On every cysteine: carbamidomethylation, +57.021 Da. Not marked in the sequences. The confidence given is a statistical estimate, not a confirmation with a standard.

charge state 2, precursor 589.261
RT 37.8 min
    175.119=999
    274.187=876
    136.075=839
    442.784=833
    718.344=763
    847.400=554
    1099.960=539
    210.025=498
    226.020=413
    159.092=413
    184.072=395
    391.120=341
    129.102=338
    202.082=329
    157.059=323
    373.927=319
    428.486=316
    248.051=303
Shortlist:
- NDTEEWEVR	0.98
Formula: C49H72N14O20; Calculated mass: 1176.5047 Da; Backbone bonds with an ion: 4 of 8; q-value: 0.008; Precursor neutral mass: 1176.507 Da; Residues the ladder does not order: N1-T3, E5-E7
Peak annotations:
159.092: immonium W
175.119: y1
202.082: a2
274.187: y2
718.344: y5
847.400: y6

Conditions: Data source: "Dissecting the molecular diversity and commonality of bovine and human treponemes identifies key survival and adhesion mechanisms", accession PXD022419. Sample conditions: material: cell pellet. The digesting enzyme was trypsin. Instrument used: Q Exactive.